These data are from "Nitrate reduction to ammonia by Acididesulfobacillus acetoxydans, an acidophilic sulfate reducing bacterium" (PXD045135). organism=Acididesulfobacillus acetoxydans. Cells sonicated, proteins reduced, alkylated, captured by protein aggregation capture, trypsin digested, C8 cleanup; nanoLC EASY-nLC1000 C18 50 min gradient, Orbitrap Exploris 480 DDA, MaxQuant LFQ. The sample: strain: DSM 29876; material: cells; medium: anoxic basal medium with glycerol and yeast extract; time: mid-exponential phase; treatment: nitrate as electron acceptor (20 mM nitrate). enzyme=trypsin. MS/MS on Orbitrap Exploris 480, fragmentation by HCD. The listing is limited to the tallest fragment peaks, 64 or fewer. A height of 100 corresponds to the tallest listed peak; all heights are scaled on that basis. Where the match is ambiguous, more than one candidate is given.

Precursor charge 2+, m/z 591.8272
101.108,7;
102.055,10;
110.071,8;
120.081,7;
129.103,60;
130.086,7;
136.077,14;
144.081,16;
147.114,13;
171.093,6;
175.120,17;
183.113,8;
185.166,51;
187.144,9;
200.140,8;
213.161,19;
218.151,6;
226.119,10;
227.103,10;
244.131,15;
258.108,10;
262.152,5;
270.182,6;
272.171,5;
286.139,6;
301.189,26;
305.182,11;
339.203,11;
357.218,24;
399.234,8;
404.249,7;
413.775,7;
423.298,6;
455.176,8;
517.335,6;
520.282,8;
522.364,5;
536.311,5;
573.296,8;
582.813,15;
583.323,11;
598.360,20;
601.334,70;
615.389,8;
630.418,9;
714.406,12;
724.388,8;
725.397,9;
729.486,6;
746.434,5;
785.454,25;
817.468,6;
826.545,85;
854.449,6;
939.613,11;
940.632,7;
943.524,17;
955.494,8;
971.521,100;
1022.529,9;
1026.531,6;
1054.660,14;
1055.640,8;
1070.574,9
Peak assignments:
101.108 → immonium K
102.055 → immonium E
129.103 → y1-H2O
130.086 → y1-NH3
147.114 → y1
200.140 → a2
301.189 → y3
455.176 → b4-NH3
582.813 → p-H2O^2
598.360 → y6
955.494 → y9
Candidate: QVEDLPSLPGK (fairly high)
Monoisotopic mass: 1181.6292 Da
Precursor mass error: +9.0 ppm
Intensity explained: 19%
Bonds covered: 4 of 10
From protein: Calcium-transporting ATPase (DEACI_1038, A0A8S0Y282)
Residues: 191-201
Species: Acididesulfobacillus acetoxydans
Order not fixed by the main ion series: Q1-V2, E3-L5, P6-L8, P9-G10
Likely interfering peptide: KDIPVLLVSAK (2+), giving y2 218.151, b2 244.131, y3 305.182, y4 404.249, y5 517.335, y6 630.418, y7 729.486, y8 826.545